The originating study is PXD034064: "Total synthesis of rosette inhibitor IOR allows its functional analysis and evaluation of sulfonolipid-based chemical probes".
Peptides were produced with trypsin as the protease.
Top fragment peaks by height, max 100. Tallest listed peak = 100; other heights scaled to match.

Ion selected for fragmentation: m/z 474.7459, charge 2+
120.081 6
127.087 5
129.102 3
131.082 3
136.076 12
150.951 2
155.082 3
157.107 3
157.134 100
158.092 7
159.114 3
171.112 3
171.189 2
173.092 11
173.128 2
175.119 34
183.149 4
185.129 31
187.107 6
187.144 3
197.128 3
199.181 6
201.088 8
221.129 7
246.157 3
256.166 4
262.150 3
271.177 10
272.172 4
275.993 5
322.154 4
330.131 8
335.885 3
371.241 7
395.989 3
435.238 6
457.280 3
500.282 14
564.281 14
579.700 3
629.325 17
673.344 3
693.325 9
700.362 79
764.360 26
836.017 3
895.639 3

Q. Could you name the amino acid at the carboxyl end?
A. R (arginine).

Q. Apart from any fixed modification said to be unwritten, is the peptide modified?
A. Yep: oxidation on M7.

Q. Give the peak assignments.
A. [(175.12, "y1 +R"), (322.15, "y2 +M(+15.99)"), (435.24, "y3 +I"), (564.28, "y4 +E"), (693.33, "y5 +E"), (764.36, "y6 +A"), (185.13, "b2 +AI"), (256.17, "b3 +A"), (157.11, "y1-H2O"), (158.09, "y1-NH3"), (371.24, "y3-CH4SO"), (500.28, "y4-CH4SO"), (629.33, "y5-CH4SO"), (700.36, "y6-CH4SO"), (157.13, "a2"), (173.09, "int. AE-CO"), (201.09, "int. AE"), (330.13, "int. AEE")]

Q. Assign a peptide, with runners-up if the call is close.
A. AIAEEIM(+15.99)R (secure, 99%)